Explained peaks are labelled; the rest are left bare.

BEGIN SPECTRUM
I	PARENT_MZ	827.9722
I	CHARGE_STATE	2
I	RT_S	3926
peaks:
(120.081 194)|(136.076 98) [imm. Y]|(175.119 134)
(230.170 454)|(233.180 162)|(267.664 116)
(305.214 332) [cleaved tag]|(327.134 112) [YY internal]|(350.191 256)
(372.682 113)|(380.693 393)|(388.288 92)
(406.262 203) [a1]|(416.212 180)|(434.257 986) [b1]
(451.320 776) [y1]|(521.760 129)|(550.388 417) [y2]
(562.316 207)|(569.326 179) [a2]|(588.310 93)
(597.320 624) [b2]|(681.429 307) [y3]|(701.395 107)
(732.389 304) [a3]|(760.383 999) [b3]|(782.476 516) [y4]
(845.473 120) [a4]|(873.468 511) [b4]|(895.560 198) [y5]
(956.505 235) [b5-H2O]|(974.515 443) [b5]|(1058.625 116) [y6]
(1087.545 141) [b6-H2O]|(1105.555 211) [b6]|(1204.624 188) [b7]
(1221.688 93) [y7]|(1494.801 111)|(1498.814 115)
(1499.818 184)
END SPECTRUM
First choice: [TMTpro]-EYYITMVK[TMTpro] 99%
Modifications: a TMTpro tag on the N-terminus and a TMTpro tag on K8
Molecular formula: C65[13C]14H125N11[15N]4O20S
Calculated monoisotopic mass: 1653.9297 Da
Error: +0.1 ppm
Precursor neutral mass: 1653.930 Da
Residues whose order the peaks leave open: none

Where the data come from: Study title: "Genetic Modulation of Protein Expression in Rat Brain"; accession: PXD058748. Sample organism: Rattus norvegicus. Sample details: material: whole brain. Protein cleavage by trypsin. The instrument in this experiment was Orbitrap Fusion; ions were fragmented by HCD.